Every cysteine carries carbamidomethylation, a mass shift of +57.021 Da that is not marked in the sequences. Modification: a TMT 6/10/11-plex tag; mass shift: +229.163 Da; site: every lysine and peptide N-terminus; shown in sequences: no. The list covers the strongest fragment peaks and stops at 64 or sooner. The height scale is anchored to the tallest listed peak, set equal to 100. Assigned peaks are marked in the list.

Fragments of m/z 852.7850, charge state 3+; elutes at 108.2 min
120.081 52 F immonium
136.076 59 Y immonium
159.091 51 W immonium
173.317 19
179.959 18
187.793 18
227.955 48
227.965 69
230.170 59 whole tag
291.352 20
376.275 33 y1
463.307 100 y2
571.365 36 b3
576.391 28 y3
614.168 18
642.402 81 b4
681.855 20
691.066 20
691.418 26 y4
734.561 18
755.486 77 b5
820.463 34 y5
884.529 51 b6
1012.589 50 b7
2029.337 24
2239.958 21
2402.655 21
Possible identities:
* LLDAIEQYGFGNWEDISK [99%]
PTMs: only the fixed ones; Precursor mass error: +0.7 ppm; Matched intensity: 69%; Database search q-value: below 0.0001; Source protein: Transcriptional adapter 2b (Ada2b, Q8I8V0); Position in protein: 82-99; Observed mass: 2555.333 Da

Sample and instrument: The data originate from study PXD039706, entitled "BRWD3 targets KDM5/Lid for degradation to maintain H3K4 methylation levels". Organism(s): Drosophila melanogaster. Sample conditions: material: embryos; time: 18-24 h after egg laying; extract: anti-HA immunoprecipitation; mixed conditions: BRWD3-HA IP and Oregon-R control IP, 3 replicates each. Cleavage enzyme: trypsin. The fragmentation method was HCD, and the measurements were made on Orbitrap Fusion.